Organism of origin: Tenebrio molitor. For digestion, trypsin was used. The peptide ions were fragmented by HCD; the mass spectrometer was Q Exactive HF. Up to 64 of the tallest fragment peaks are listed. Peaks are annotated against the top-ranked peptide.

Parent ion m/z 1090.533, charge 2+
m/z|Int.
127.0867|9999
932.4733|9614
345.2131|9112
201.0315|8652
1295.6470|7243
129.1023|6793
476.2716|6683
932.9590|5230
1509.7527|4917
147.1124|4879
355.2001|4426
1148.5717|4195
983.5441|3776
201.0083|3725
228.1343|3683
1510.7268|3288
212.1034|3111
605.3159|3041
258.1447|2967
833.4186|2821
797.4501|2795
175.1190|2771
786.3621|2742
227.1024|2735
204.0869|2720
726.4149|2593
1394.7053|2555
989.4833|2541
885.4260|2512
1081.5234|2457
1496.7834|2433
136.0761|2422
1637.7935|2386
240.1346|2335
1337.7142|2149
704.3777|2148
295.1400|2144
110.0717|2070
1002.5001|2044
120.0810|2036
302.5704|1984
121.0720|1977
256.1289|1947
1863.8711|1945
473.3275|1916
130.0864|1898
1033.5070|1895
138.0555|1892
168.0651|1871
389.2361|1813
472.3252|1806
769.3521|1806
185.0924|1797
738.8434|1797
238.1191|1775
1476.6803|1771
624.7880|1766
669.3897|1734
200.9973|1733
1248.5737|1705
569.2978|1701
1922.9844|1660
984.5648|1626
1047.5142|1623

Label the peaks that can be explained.
y1: 147.1124
y3: 389.2361
y4: 476.2716
y5: 605.3159
y6: 704.3777
y7: 833.4186
y9: 1047.5142
y10: 1148.5717
y11: 1295.6470
y12: 1394.7053
y13: 1509.7527
y16^2: 932.4733
y17^2: 989.4833
b7: 786.3621
b8: 885.4260
b11: 1248.5737
b11^2: 624.7880
b13: 1476.6803
b13^2: 738.8434
y1-H2O: 129.1023
y1-NH3: 130.0864
y2-H2O: 258.1447
b2-H2O: 185.0924
precursor-H2O^2: 1081.5234
imm(F): 120.0810

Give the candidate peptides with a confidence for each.
TTNPEKDVFTDVEVESLEK
Chance of being right: 99%